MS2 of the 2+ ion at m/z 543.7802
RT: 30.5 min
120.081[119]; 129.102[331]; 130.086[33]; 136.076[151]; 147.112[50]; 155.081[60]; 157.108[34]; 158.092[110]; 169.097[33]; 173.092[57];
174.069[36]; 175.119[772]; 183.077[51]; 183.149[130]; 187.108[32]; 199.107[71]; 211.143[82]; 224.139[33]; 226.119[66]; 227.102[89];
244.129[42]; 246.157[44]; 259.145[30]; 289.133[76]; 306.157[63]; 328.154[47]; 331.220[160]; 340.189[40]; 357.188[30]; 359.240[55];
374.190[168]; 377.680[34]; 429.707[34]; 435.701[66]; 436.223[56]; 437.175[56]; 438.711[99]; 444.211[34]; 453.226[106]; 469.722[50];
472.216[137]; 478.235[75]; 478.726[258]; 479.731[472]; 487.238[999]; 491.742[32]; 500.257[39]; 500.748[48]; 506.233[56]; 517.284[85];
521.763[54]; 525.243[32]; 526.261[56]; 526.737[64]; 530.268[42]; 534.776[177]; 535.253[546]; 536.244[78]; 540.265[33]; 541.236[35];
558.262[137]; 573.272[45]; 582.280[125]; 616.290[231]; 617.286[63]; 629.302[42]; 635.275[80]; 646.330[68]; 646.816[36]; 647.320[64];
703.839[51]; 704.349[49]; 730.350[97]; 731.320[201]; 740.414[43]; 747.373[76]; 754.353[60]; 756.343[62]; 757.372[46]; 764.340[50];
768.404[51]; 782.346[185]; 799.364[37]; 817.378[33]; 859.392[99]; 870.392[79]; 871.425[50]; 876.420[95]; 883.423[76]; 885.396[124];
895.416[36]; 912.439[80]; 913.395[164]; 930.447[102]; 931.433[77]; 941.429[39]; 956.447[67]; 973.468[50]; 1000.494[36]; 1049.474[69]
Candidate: LPETEGERR
Certainty: firm, 99%
Modifications: none; Chemical formula: C44H75N15O17; Share of listed intensity explained: 41%; Precursor neutral mass: 1085.546 Da; Cleavage: one end was not made by the enzyme; Residues the ladder does not order: G6-E7
Peak assignments:
157.108	y1-H2O
158.092	y1-NH3
175.119	y1
183.149	a2
211.143	b2
259.145	y4^2
331.220	y2
340.189	b3
374.190	y6^2
429.707	y7-H2O^2
438.711	y7^2
472.216	internal-EGER
478.235	y8-H2O^2
478.726	y8-NH3^2
487.238	y8^2
500.257	y4-NH3
517.284	y4
534.776	precursor-H2O^2
629.302	y5-NH3
646.330	y5
730.350	y6-NH3
747.373	y6
756.343	b7
859.392	y7-NH3
876.420	y7
895.416	b8-NH3
912.439	b8
956.447	y8-NH3
973.468	y8

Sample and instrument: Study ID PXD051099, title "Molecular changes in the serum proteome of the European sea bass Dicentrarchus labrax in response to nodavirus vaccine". Organism(s): Dicentrarchus labrax. The sample: material: blood serum. For digestion, trypsin was used. The instrument was Orbitrap Exploris 480.